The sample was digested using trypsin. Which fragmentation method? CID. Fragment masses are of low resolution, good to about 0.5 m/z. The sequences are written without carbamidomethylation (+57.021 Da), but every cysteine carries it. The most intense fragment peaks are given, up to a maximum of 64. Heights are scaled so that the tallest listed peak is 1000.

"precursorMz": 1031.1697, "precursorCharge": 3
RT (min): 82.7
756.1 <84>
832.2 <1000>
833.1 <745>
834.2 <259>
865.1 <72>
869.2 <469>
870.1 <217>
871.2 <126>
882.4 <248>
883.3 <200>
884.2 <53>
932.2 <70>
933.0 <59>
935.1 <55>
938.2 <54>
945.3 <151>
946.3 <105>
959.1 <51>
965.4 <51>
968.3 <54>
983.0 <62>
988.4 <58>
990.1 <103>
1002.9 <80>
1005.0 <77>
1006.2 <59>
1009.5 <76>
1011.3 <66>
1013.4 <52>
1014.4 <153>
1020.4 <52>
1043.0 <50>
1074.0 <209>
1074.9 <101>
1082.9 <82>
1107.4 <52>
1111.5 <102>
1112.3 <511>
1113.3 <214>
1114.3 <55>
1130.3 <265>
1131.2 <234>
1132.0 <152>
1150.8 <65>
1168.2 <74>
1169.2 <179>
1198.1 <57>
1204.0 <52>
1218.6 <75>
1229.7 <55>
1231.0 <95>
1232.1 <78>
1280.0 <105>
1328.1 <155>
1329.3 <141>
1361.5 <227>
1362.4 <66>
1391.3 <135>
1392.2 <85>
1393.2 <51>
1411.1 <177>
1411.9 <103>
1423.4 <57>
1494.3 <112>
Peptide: LEEGDLVICPAMPVAEYCVLPSNYVPR
Estimated confidence: highly likely, 90%
Mods: only the fixed ones; Chemical formula: C137H215N33O42S3; Monoisotopic mass: 3090.4865 Da; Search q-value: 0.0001; Neutral mass: 3090.487 Da
Explained peaks:
b7 756.1
y7 832.2
b8 869.2
b8 13C 870.1
y15(2+) 882.4
y8 945.3
y8 13C 946.3
b9-18 1011.3
b19(2+) 1074.0
y19(2+) 1112.3
b20(2+) 1130.3
b24(2+) 1361.5